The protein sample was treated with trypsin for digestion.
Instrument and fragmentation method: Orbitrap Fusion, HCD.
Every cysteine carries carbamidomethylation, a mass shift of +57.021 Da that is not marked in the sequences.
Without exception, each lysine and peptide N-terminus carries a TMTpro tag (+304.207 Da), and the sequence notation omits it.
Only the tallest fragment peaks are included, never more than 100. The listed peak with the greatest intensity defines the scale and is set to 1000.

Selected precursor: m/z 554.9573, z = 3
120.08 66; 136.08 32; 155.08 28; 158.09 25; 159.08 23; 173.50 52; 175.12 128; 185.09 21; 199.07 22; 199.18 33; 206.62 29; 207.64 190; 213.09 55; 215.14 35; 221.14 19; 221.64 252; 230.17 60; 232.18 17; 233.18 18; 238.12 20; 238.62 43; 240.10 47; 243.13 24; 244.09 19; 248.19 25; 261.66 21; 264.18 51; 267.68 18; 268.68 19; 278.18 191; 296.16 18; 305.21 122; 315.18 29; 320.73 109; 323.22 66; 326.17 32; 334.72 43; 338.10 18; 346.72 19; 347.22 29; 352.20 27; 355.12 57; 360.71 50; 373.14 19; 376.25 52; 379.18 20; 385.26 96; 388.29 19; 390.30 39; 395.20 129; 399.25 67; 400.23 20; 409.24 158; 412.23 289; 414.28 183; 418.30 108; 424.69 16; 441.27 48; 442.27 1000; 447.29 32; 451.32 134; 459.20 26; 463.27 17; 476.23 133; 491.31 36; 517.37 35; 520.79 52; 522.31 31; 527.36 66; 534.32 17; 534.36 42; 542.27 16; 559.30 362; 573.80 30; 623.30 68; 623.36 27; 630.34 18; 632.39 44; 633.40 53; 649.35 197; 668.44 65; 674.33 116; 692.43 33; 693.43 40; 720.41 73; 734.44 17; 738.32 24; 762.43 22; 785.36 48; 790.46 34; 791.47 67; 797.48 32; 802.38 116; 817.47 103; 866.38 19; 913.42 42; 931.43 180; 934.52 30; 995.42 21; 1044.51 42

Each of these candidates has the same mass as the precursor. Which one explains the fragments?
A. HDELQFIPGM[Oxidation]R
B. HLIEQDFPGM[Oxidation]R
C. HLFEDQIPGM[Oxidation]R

Best fit: B
The number of matched b and y ions is 6 for A, 17 for B and 7 for C.

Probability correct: 99%
Peak labels:
- imm. F, 120.08
- y1-NH3, 158.09
- y1, 175.12
- y4-CH4SO^2, 206.62
- b1^2, 221.64
- y4^2, 238.62
- b2^2, 278.18
- tag ion, 305.21
- y3-CH4SO, 315.18
- b3^2, 334.72
- internal-EQD-H2O, 355.12
- internal-EQD, 373.14
- y3, 379.18
- b4^2, 399.25
- y4-CH4SO, 412.23
- a1, 414.28
- y7-H2O^2, 424.69
- b1, 442.27
- y4-NH3, 459.20
- b5^2, 463.27
- y4, 476.23
- b6^2, 520.79
- a2, 527.36
- y5-CH4SO, 559.30
- y5, 623.30
- b3, 668.44
- y6-CH4SO, 674.33
- y6, 738.32
- b4, 797.48
- y7-CH4SO, 802.38
- y7, 866.38
- y8-CH4SO, 931.43
- y8, 995.42
- y9-CH4SO, 1044.51